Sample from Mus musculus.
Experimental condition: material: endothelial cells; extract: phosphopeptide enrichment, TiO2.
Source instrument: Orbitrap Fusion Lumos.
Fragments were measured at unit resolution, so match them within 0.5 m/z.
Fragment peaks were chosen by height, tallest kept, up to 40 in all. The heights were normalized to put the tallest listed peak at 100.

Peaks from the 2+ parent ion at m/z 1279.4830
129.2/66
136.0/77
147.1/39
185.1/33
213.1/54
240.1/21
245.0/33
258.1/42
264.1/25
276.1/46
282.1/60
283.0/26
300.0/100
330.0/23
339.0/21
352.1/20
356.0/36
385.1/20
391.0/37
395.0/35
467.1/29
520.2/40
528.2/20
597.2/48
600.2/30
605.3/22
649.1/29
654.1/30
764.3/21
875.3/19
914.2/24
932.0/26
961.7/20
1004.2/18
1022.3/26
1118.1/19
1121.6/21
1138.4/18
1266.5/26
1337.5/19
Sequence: [Acetyl]-NGS[Phospho]LDSPGKQDAEDEEDEEDEK
Conf.: weak, 50%
Could also be: NGS[Phospho]LDSPGK[Acetyl]QDAEDEEDEEDEK - very weak, 30%; NGSLDS[Phospho]PGK[Acetyl]QDAEDEEDEEDEK - very weak, 15%
Protein: Nuclear migration protein nudC (Nudc, O35685); Position in protein: 134-155; Organism: Mus musculus
Peak identities, assuming the first: a1 or y1-H2O = 129.2; y1 = 147.1; y2 = 276.1; y3 = 391.0; y4 = 520.2; y5 = 649.1; y6 = 764.3; y7-H2O = 875.3; y16++ = 932.0; y8 = 1022.3; y10 = 1266.5; y11 = 1337.5